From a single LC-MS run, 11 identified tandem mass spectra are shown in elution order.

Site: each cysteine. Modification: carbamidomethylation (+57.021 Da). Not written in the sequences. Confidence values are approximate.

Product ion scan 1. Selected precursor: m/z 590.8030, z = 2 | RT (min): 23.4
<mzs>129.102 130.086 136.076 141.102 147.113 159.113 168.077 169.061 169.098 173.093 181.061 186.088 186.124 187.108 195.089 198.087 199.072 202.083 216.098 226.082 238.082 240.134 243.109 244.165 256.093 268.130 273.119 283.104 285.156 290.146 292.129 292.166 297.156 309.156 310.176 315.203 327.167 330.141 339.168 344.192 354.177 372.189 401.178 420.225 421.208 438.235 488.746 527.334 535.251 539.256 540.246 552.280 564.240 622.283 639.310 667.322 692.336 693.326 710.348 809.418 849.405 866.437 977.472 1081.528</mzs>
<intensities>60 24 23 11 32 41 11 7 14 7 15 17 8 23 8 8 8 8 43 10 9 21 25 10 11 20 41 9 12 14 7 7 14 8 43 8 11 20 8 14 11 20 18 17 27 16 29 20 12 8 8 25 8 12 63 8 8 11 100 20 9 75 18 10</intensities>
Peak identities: 129.102 y1-H2O; 130.086 y1-NH3; 136.076 Y immonium; 147.113 y1; 159.113 a2; 169.098 b2-H2O; 186.088 internal-QG; 187.108 b2; 198.087 internal-SQ-H2O; 202.083 internal-SN; 216.098 internal-SQ; 243.109 internal-NQ; 273.119 internal-SQG; 285.156 internal-QGV; 292.129 internal-QY; 292.166 y2-H2O; 297.156 b3-H2O; 310.176 y2; 330.141 internal-SNQ; 344.192 a4; 354.177 b4-H2O; 372.189 b4; 401.178 internal-ASNQ; 420.225 y3-H2O; 421.208 y3-NH3; 438.235 y3; 488.746 y9-H2O++; 535.251 y4-NH3; 552.280 y4; 622.283 y5-NH3; 639.310 y5; 692.336 y6-H2O; 693.326 y6-NH3; 710.348 y6; 809.418 y7; 849.405 y8-NH3; 866.437 y8; 977.472 y9-NH3; 1081.528 y10
Rank 1: VSQGVASNQYK (confidence 99%)
Precursor error: +2.6 ppm | Backbone bonds with an ion: 10 of 10 | Observed mass: 1179.591 Da

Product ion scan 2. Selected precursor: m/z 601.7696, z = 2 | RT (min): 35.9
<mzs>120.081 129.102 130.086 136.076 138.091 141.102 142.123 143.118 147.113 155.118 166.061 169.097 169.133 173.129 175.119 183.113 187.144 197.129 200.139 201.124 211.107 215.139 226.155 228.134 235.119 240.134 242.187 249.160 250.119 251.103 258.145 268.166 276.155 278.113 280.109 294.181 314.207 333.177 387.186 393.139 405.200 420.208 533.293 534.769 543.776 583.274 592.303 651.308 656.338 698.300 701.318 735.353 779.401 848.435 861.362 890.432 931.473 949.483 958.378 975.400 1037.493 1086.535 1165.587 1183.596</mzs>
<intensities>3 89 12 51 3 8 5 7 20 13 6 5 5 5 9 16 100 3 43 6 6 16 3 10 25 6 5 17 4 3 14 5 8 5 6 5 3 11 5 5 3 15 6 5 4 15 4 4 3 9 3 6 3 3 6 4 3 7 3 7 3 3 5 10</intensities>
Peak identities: 129.102 y1-H2O; 130.086 y1-NH3; 136.076 Y immonium; 147.113 y1; 200.139 a2; 211.107 b2-NH3; 228.134 b2; 258.145 y2-H2O; 276.155 y2; 333.177 y3; 393.139 internal-NYD; 420.208 y4; 583.274 y5; 698.300 y6; 861.362 y7; 958.378 y8-NH3; 975.400 y8
Rank 1: NLNYDYSGEK (confidence 99%)
Precursor error: -0.4 ppm | Backbone bonds with an ion: 8 of 9 | Observed mass: 1201.525 Da
Further peaks fit a co-eluting peptide: TLYLKPHTLSDKEEK, 3+, precursor 601.33. Ions: 215.139 b2; 405.200 y3; 533.293 y4; 735.353 y6; 848.435 y7; 949.483 y8; 1183.596 y10

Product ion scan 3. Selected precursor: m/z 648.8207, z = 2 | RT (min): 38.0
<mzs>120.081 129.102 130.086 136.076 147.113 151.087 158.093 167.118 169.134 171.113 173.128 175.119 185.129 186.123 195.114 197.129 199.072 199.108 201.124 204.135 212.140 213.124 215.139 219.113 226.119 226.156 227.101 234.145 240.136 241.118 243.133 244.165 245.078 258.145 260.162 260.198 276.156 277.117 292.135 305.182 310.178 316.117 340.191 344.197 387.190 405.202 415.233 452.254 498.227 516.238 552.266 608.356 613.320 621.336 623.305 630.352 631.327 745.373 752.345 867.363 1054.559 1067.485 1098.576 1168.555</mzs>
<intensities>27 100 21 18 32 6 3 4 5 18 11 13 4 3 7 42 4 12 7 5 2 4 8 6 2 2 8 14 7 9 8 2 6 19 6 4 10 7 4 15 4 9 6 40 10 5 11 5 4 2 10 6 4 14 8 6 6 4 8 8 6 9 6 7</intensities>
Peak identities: 120.081 F immonium; 129.102 y1-H2O; 130.086 y1-NH3; 147.113 y1; 212.140 b2-H2O; 213.124 b2-NH3; 258.145 y2-H2O; 276.156 y2; 316.117 internal-DEA; 387.190 y3-H2O; 405.202 y3; 552.266 y4; 623.305 y5; 745.373 b7; 752.345 y6; 867.363 y7; 1067.485 y9
Rank 1: KTSIDEAFEEK (confidence 99%)
Precursor error: +1.8 ppm | Backbone bonds with an ion: 8 of 10 | Observed mass: 1295.627 Da

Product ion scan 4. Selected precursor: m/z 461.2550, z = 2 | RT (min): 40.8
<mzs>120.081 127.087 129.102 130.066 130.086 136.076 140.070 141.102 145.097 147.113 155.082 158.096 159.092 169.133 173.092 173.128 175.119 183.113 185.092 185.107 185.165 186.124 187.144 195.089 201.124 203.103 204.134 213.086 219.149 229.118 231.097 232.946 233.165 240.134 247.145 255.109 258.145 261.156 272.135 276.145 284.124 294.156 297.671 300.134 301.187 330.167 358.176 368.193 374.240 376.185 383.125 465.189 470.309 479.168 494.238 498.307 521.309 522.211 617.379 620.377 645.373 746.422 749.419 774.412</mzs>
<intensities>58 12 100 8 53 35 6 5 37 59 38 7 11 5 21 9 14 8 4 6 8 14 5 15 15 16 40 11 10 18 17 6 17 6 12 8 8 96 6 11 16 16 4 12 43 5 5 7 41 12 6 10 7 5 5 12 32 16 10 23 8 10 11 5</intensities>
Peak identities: 120.081 F immonium; 129.102 y1-H2O; 130.086 y1-NH3; 145.097 a2; 147.113 y1; 155.082 b2-H2O; 173.092 b2; 186.124 y2-H2O; 201.124 internal-EV-CO; 203.103 internal-TE-CO; 204.134 y2; 213.086 internal-TE-H2O; 219.149 internal-VF-CO; 229.118 internal-EV; 231.097 internal-TE; 247.145 internal-VF; 261.156 y3; 284.124 b3-H2O; 330.167 internal-TEV; 358.176 internal-EVF-H2O; 374.240 y4; 376.185 internal-EVF; 521.309 y5; 620.377 y6; 749.419 y7
Rank 1: ATEVFIGGK (confidence 99%)
Precursor error: -1.4 ppm | Backbone bonds with an ion: 7 of 8 | Observed mass: 920.495 Da

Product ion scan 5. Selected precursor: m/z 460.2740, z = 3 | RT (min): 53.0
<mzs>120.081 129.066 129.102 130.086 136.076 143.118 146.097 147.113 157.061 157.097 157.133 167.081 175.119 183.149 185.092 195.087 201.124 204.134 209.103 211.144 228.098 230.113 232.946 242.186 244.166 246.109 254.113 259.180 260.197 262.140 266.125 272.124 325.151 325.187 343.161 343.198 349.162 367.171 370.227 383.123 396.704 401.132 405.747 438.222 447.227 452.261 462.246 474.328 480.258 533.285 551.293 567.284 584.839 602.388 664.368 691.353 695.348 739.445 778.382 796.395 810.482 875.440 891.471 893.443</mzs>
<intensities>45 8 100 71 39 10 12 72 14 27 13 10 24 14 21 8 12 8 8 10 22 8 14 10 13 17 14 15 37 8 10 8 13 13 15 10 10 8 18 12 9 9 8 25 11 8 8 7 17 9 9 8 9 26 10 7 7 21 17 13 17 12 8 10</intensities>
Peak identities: 129.102 y1-H2O; 130.086 y1-NH3; 147.113 y1; 183.149 a2; 211.144 b2; 228.098 internal-SSA-H2O; 230.113 internal-GAT; 242.186 y2-H2O; 246.109 internal-SSA; 254.113 internal-PSS-H2O; 260.197 y2; 266.125 internal-AHG; 272.124 internal-PSS; 343.161 internal-PSSA; 343.198 internal-SALA; 367.171 internal-HGAT; 370.227 y7++; 405.747 y8++; 474.328 y4; 584.839 y12++; 602.388 y6; 739.445 y7; 810.482 y8
Rank 1: LPSSALAHGATILK (confidence 99%)
Precursor error: +1.6 ppm | Backbone bonds with an ion: 7 of 13 | Observed mass: 1377.800 Da

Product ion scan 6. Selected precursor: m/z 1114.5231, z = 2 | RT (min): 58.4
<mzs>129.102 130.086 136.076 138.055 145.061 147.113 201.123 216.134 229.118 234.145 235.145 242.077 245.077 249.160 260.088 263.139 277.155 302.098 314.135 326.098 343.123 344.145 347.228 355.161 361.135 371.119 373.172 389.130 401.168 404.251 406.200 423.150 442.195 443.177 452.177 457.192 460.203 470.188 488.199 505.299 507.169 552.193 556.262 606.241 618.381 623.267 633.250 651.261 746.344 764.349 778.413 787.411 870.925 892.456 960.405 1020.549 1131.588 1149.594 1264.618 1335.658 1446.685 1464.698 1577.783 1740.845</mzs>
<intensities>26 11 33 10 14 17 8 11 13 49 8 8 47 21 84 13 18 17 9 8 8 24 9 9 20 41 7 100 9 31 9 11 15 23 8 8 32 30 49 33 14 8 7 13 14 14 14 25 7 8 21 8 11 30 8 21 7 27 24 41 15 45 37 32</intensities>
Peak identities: 129.102 y1-H2O; 130.086 y1-NH3; 136.076 Y immonium; 145.061 b2; 147.113 y1; 201.123 internal-LS; 216.134 y2-H2O; 229.118 internal-EV; 234.145 y2; 235.145 internal-VY-CO; 242.077 b3-H2O; 245.077 internal-DE; 249.160 internal-YL-CO; 260.088 b3; 263.139 internal-VY; 277.155 internal-YL; 302.098 internal-GDE; 344.145 internal-DEV; 347.228 y3; 355.161 internal-DEK-H2O; 361.135 a4; 371.119 b4-H2O; 373.172 internal-DEK; 389.130 b4; 401.168 internal-GDEV; 404.251 y4; 406.200 internal-YLE; 460.203 a5; 470.188 b5-H2O; 488.199 b5; 505.299 y5; 618.381 y6; 623.267 a6; 633.250 b6-H2O; 651.261 b6; 764.349 b7; 778.413 y7; 870.925 y15++; 892.456 y8; 1020.549 y9; 1131.588 y10-H2O; 1149.594 y10; 1264.618 y11; 1335.658 y12; 1446.685 y13-H2O; 1464.698 y13; 1577.783 y14; 1740.845 y15
Rank 1: SGDEVYLEADEKNCLTGLSK (confidence 99%)
Precursor error: +0.1 ppm | Backbone bonds with an ion: 18 of 19 | Observed mass: 2227.032 Da

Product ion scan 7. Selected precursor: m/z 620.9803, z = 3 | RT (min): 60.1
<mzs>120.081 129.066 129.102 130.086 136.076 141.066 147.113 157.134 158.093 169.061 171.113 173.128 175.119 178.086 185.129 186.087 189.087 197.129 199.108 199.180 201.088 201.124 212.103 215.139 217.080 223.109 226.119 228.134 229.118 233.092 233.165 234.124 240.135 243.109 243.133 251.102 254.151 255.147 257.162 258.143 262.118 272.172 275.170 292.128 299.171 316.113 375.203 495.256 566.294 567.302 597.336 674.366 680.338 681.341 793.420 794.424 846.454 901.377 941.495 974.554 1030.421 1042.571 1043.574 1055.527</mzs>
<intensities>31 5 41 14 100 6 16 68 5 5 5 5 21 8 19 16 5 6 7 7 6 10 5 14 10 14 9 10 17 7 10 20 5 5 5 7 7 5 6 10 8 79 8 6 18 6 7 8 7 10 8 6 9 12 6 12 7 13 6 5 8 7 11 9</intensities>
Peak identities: 129.102 y1-H2O; 130.086 y1-NH3; 136.076 Y immonium; 147.113 y1; 223.109 a2; 233.092 b2-H2O; 251.102 b2; 846.454 y7; 974.554 y8
Rank 1: YSELGSSYKELQESLK (confidence 90%)
Precursor error: +2.0 ppm | Backbone bonds with an ion: 4 of 15 | Observed mass: 1859.919 Da
Further peaks fit a co-eluting peptide: AINFLNAGYQK, 2+, precursor 619.83. Ions: 185.129 b2; 275.170 y2; 299.171 b3; 495.256 y4; 566.294 y5; 680.338 y6; 793.420 y7

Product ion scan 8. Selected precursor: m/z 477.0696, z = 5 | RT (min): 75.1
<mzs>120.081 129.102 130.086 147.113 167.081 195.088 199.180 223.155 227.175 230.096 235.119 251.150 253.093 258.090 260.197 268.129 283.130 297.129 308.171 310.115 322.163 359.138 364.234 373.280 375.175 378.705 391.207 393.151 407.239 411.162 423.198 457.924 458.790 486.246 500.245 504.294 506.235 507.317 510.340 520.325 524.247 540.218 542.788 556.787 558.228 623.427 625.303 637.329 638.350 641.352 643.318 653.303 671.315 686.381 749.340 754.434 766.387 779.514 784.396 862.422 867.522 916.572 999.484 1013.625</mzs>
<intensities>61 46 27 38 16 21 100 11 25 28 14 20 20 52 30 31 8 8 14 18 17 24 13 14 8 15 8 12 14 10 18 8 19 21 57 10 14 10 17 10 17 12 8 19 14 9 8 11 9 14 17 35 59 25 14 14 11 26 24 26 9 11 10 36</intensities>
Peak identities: 120.081 F immonium; 129.102 y1-H2O; 130.086 y1-NH3; 147.113 y1; 199.180 a2; 227.175 b2; 260.197 y2; 308.171 internal-LGH; 310.115 internal-GHD; 359.138 internal-PCT; 364.234 internal-IHL; 373.280 y3; 391.207 internal-PHGV; 407.239 internal-HGVI; 411.162 internal-GHDT; 423.198 internal-LGHD; 457.924 y12+++; 458.790 y8++; 504.294 internal-PHGVI; 507.317 y9++; 510.340 y4; 623.427 y5; 641.352 internal-PHGVIH; 686.381 y12++; 779.514 y7; 916.572 y8; 1013.625 y9
Rank 1: LLLGHDTFIPCTPHGVIHLLK (confidence 99%)
Precursor error: +1.1 ppm | Backbone bonds with an ion: 10 of 20 | Observed mass: 2380.312 Da

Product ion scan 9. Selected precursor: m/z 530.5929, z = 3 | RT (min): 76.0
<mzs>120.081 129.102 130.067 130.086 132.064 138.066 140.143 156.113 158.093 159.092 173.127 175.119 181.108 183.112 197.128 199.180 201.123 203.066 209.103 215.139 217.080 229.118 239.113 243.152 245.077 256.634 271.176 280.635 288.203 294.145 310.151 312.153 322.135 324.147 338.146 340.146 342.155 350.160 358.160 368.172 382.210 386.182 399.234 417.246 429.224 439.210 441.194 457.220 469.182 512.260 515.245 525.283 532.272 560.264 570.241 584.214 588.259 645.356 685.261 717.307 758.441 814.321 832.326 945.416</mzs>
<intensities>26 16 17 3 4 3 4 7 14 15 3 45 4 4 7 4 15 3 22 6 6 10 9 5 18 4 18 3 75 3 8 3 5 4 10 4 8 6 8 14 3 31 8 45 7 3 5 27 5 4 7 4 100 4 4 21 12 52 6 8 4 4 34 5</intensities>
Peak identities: 120.081 F immonium; 158.093 y1-NH3; 175.119 y1; 181.108 internal-HA-CO; 201.123 internal-DL-CO; 209.103 internal-HA; 217.080 internal-ED-CO; 229.118 internal-DL; 239.113 internal-TH; 245.077 internal-ED; 271.176 y2-NH3; 288.203 y2; 310.151 internal-THA; 340.146 internal-HAM; 358.160 internal-EDL; 368.172 b3-H2O; 386.182 b3; 399.234 y3-H2O; 417.246 y3; 429.224 a4; 439.210 b4-H2O; 441.194 internal-THAM; 457.220 b4; 515.245 y4-NH3; 532.272 y4; 560.264 a5; 588.259 b5; 645.356 y5; 717.307 b6; 758.441 y6; 814.321 b7-H2O; 832.326 b7; 945.416 b8
Rank 1: FTHAMEDLLDEIR (confidence 99%)
Precursor error: +0.8 ppm | Backbone bonds with an ion: 10 of 12 | Observed mass: 1588.757 Da

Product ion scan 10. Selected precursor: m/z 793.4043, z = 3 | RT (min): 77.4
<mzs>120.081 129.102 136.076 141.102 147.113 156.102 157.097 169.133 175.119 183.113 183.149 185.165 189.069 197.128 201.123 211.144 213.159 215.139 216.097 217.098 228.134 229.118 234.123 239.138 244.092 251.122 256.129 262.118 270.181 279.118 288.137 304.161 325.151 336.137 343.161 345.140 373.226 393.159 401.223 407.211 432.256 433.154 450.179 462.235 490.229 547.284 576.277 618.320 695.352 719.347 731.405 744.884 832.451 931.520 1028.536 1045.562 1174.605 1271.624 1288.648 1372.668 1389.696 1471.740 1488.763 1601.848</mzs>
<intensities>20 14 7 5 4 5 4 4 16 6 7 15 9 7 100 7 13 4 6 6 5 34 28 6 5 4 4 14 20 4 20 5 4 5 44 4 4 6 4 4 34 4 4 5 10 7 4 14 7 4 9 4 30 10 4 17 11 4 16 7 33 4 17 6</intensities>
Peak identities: 120.081 F immonium; 129.102 internal-GV-CO; 157.097 internal-GV; 175.119 y1; 185.165 internal-VI-CO; 189.069 internal-MG; 197.128 internal-TL-H2O; 201.123 a2; 213.159 internal-VI; 215.139 internal-TL; 216.097 internal-TN; 228.134 internal-IN; 229.118 b2; 234.123 internal-NF-CO; 244.092 internal-NE; 251.122 internal-FM-CO; 262.118 internal-NF; 270.181 internal-GVI; 279.118 internal-FM; 288.137 internal-MGV; 304.161 y2; 325.151 b3-H2O; 336.137 internal-FMG; 343.161 b3; 345.140 internal-TNE; 393.159 internal-NFM; 401.223 internal-MGVI; 432.256 y3; 450.179 internal-NFMG; 462.235 a4; 490.229 b4; 547.284 y4; 618.320 y5; 695.352 y12++; 731.405 y6; 744.884 y13++; 832.451 y7; 931.520 y8; 1028.536 y9-NH3; 1045.562 y9; 1174.605 y10; 1271.624 y11-NH3; 1288.648 y11; 1372.668 y12-NH3; 1389.696 y12; 1471.740 y13-NH3; 1488.763 y13; 1601.848 y14
Rank 1: DINFMGVIVTNENVTLADKER (confidence 99%)
Precursor error: -1.6 ppm | Backbone bonds with an ion: 17 of 20 | Observed mass: 2377.191 Da

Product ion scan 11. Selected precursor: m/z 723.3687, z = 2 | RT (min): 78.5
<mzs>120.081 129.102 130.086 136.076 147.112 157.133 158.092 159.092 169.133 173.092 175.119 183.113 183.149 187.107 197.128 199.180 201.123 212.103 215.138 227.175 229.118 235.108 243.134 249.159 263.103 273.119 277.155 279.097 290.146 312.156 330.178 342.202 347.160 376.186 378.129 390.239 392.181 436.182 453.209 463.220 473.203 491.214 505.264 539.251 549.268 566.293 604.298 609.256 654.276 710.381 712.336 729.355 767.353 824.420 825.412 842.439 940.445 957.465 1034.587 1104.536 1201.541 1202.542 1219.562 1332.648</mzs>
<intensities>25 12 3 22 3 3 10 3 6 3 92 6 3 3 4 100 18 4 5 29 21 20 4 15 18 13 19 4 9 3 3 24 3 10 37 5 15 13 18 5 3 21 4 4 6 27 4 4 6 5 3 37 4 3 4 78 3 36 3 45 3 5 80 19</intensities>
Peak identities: 120.081 F immonium; 136.076 Y immonium; 158.092 y1-NH3; 175.119 y1; 199.180 a2; 201.123 internal-LD-CO; 227.175 b2; 229.118 internal-LD; 235.108 internal-DF-CO; 249.159 internal-LY-CO; 263.103 internal-DF; 273.119 y2-NH3; 277.155 internal-LY; 279.097 internal-YD; 290.146 y2; 342.202 b3; 376.186 internal-LDF; 378.129 internal-DFD; 390.239 internal-LYL; 392.181 internal-DLY; 436.182 y3-NH3; 453.209 y3; 491.214 internal-LDFD; 505.264 internal-DLYL; 539.251 internal-FDLY; 549.268 y4-NH3; 566.293 y4; 604.298 b5; 712.336 y5-NH3; 729.355 y5; 825.412 y6-NH3; 842.439 y6; 940.445 y7-NH3; 957.465 y7; 1104.536 y8; 1202.542 y9-NH3; 1219.562 y9; 1332.648 y10
Rank 1: ILDFDLYLYDR (confidence 99%)
Precursor error: -0.7 ppm | Backbone bonds with an ion: 10 of 10 | Observed mass: 1444.723 Da

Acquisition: Sample origin: Treponema denticola ATCC 35405. Conditions of this sample: strain: ATCC 35405. Enzymatic digestion was performed using trypsin. MS instrument: Q Exactive.